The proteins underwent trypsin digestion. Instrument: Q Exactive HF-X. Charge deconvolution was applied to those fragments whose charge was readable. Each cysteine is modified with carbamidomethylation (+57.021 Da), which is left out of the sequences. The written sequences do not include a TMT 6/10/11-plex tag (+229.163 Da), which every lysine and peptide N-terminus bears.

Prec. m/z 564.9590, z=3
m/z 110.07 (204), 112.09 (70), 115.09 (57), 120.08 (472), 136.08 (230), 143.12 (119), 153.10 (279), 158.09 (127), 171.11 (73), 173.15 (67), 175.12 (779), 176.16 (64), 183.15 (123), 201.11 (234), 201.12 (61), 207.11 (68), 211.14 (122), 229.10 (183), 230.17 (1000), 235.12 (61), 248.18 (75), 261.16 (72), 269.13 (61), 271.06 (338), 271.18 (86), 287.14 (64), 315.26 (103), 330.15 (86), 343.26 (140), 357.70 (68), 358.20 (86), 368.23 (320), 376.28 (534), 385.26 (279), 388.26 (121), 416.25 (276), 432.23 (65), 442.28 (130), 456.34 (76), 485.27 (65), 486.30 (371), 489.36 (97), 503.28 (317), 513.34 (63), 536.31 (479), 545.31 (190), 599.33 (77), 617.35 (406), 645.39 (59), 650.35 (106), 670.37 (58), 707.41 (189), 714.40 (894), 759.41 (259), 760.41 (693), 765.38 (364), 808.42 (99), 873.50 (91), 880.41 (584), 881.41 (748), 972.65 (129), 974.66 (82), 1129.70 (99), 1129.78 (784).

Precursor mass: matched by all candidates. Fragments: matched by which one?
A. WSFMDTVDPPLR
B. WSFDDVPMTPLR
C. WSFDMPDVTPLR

B

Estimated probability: 0.99
Fragment ions:
  175.12 y(1)
  385.26 y(3)
  486.30 y(4)
  617.35 y(5)
  714.40 y(6)
  357.70 y(6) 2+
  416.25 b(1)
  503.28 b(2)
  650.35 b(3)
  765.38 b(4)
  880.41 b(5)
  158.09 y(1)-NH3
  271.18 y(2)-NH3
  368.23 y(3)-NH3
  599.33 y(5)-H2O
  485.27 b(2)-H2O
  388.26 a(1)
  330.15 int PMT
  112.09 immonium R-NH3
  120.08 immonium F
  230.17 intact tag